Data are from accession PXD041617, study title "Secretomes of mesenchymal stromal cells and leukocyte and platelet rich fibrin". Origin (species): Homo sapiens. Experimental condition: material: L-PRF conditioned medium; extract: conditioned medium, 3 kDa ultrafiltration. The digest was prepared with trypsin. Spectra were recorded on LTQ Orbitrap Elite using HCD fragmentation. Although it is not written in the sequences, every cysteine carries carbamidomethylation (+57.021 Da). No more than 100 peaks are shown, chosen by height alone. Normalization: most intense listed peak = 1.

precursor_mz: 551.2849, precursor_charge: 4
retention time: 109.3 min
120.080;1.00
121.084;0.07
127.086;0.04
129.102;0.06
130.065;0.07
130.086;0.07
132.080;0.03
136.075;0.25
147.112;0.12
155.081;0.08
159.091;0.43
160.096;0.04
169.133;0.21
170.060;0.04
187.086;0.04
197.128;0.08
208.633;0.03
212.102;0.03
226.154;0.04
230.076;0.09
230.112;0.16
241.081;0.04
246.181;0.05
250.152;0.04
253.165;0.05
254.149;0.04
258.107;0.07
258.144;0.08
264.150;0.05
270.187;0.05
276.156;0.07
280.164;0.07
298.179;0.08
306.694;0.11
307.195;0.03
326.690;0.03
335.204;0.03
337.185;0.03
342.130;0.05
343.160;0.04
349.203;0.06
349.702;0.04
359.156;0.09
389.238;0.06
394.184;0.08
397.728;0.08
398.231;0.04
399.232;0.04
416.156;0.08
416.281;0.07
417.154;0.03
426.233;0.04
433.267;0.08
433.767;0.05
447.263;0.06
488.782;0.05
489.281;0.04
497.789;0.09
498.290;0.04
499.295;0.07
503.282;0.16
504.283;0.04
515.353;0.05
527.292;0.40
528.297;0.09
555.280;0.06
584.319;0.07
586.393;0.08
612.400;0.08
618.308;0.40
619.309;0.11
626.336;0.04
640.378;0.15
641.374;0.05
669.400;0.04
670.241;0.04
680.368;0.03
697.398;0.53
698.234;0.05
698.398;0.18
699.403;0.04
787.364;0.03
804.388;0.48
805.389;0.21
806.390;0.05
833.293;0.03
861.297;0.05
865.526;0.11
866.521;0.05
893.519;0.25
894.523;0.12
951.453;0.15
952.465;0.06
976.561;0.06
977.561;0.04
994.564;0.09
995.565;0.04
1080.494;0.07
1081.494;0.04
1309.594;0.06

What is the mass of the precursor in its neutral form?
2201.110 Da, from (m/z − 1.00728) × 4.

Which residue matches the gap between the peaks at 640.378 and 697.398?
The gap is 57.020, which matches glycine (G), residue mass 57.021.

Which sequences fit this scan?
LREQLGPVTQEFWDNLEK
Certainty: high, 99%

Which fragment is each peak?
120.080 imm. F, 121.084 imm. F isotope, 127.086 b2-NH3^2+, 129.102 y1-H2O, 130.086 y1-NH3, 147.112 y1, 155.081 GP internal, 159.091 imm. W, 160.096 imm. W isotope, 169.133 PV-CO internal, 197.128 PV internal, 212.102 TQ-H2O internal, 230.076 DN internal, 230.112 TQ internal, 253.165 b2-NH3, 254.149 GPV internal, 258.107 EQ internal, 258.144 y2-H2O, 264.150 b4^2+, 276.156 y2, 343.160 DNL internal, 349.203 b6^2+, 349.702 b6^2+ isotope, 359.156 TQE internal, 389.238 y3, 394.184 y6-NH3^2+, 397.728 b7^2+, 398.231 b7^2+ isotope, 399.232 b3, 416.156 WDN internal, 426.233 PVTQ internal, 447.263 b8^2+, 488.782 b9-H2O^2+, 489.281 b9-H2O^2+ isotope, 497.789 b9^2+, 498.290 b9^2+ isotope, 499.295 a4, 503.282 y4, 504.283 y4 isotope, 527.292 b4, 528.297 b4 isotope, 555.280 PVTQE internal, 618.308 y5, 619.309 y5 isotope, 626.336 b11^2+, 640.378 b5, 669.400 a6, 680.368 b6-NH3, 697.398 b6, 698.398 b6 isotope, 699.403 b6 2nd isotope, 787.364 y6-NH3, 804.388 y6, 805.389 y6 isotope, 806.390 y6 2nd isotope, 865.526 a8, 893.519 b8, 894.523 b8 isotope, 951.453 y7, 976.561 b9-H2O, 977.561 b9-H2O isotope, 994.564 b9, 995.565 b9 isotope, 1080.494 y8, 1081.494 y8 isotope, 1309.594 y10

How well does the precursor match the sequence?
The error is -0.5 ppm relative to the theoretical m/z of 551.2852.

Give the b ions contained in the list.
b3, b4, b5, b6, b7, b8, b9 and b11.